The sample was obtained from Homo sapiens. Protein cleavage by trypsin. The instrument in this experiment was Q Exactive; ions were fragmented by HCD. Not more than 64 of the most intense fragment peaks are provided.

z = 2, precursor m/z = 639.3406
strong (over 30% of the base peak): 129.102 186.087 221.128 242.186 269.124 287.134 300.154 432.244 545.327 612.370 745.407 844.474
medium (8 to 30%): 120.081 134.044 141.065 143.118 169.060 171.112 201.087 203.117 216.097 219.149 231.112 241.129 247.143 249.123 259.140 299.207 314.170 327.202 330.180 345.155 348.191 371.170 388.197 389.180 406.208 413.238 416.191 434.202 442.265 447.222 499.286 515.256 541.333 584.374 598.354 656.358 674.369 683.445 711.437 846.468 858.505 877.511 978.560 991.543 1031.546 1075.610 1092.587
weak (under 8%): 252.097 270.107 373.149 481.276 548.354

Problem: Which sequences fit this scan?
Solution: ANTFVAELKGLD
Chance of being right: 99%

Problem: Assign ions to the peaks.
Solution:
120.081: imm F
134.044: y1
143.118: VA-CO internal
169.060: b2-NH3
171.112: VA internal
186.087: b2
201.087: AE internal
216.097: NT internal
219.149: FV-CO internal
221.128: TF-CO internal
231.112: TF-H2O internal
242.186: LK internal
247.143: FV internal
249.123: TF internal
259.140: a3
269.124: b3-H2O
270.107: b3-NH3
287.134: b3
299.207: LKG internal
300.154: VAE internal
314.170: AEL internal
330.180: TFV-H2O internal
348.191: TFV internal
406.208: a4
413.238: VAEL internal
416.191: b4-H2O
432.244: y4
434.202: b4
442.265: AELK internal
447.222: FVAE internal
515.256: b5-H2O
545.327: y5
656.358: y6-H2O
674.369: y6
745.407: y7
844.474: y8
991.543: y9
1031.546: b10
1092.587: y10

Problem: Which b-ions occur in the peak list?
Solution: b2, b3, b4 and b10.

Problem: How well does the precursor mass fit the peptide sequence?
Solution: Calc. m/z 639.3404, error +0.3 ppm.